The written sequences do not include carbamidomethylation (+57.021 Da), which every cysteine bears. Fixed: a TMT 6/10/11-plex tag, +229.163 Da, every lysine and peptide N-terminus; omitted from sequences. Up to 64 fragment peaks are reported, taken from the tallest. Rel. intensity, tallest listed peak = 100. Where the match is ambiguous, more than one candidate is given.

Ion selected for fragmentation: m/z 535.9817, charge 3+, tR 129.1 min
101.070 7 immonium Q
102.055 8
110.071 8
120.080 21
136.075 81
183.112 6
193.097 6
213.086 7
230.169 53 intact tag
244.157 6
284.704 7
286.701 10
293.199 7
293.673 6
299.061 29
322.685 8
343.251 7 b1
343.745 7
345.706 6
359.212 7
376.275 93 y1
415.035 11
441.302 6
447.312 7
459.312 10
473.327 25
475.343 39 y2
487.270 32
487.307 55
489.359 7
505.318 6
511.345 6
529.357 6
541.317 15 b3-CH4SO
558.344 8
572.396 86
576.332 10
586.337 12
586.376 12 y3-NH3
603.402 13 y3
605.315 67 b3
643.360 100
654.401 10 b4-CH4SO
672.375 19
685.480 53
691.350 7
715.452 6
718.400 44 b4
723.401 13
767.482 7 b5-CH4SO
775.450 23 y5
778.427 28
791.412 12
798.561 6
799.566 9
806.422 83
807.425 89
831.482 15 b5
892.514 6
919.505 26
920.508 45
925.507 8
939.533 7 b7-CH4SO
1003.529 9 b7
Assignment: IM(+15.99)DLLGDQVK
Probability: 99%
Next best: none close
PTMs: oxidation on M2; Chemical formula: C65[13C]8H126N14[15N]2O21S; Monoisotopic mass: 1604.9213 Da; Explained intensity: 29%; Cleavages seen: 7 of 9; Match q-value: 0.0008; Residues the ladder does not order: M2-D3, G6-D7

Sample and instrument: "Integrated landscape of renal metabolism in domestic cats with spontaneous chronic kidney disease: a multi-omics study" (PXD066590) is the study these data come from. The sample is from Felis catus. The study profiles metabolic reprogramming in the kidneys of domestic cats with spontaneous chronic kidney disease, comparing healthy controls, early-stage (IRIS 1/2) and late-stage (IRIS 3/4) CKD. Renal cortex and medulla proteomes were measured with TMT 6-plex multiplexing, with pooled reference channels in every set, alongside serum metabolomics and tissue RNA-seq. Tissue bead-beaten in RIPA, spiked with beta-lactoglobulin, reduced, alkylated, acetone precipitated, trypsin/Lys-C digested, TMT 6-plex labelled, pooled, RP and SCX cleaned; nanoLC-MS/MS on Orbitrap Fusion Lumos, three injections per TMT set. Sample details: material: kidney cortex. The peptides come from proteins digested with trypsin. Spectra were acquired on Orbitrap Fusion Lumos.